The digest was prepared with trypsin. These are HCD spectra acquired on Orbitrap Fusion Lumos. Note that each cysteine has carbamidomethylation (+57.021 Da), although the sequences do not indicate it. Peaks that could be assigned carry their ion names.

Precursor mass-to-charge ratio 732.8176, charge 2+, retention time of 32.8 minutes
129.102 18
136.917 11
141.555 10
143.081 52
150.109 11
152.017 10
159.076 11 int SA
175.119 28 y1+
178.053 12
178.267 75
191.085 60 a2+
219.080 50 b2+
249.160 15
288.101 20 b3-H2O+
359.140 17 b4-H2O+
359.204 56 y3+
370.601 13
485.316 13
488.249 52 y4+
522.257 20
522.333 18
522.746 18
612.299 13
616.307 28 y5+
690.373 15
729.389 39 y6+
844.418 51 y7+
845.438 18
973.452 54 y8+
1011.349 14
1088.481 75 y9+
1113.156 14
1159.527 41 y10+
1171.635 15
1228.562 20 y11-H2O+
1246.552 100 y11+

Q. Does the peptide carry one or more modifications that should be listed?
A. Modifications to report: none.

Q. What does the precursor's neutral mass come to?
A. 1463.621 Da, from (m/z − 1.00728) × 2.

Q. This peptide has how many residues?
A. 13 residues.

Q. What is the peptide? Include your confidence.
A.
1. SMSADEDLQEPSR 0.99

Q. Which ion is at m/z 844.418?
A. mz=844.418; ion=y7+; description=the last 7 residues (DLQEPSR), charge 1+

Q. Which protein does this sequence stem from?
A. Negative elongation factor E (Nelfe, P19426), residues 113 to 125.

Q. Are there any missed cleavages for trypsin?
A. No missed cleavages.